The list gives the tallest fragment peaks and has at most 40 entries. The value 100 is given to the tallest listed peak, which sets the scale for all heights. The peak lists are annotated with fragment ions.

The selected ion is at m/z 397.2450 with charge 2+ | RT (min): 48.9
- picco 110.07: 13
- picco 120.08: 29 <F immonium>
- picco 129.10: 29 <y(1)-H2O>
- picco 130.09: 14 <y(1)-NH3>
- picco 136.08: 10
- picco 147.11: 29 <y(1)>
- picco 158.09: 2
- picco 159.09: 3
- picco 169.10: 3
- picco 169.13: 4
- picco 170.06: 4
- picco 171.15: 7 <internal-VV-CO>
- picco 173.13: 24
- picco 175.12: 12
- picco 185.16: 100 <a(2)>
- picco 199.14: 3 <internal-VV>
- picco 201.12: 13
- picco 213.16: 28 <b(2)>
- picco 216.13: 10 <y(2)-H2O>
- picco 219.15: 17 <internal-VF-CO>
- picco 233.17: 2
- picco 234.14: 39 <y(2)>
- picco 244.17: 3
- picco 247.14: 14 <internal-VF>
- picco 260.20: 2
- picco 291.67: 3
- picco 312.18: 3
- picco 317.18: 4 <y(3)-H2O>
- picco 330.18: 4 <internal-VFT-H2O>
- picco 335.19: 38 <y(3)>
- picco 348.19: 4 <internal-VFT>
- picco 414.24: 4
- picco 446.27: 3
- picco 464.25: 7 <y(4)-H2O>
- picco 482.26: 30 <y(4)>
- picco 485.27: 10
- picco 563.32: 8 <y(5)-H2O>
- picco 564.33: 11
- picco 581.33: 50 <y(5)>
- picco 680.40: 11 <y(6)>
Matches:
1. LVVFTSK, 99%
PTMs: none
Chemical formula: C38H64N8O10
Calculated monoisotopic mass: 792.4745 Da
Precursor mass error: +1.1 ppm
Cleavages seen: 6 of 6

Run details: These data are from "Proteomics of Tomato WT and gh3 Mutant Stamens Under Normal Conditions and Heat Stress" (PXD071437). Source species: Solanum lycopersicum. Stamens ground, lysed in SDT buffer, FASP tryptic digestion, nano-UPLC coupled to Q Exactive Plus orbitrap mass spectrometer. Sample details: strain: Micro-Tom; material: stamens from 10 mm floral buds. Digestion was done with trypsin.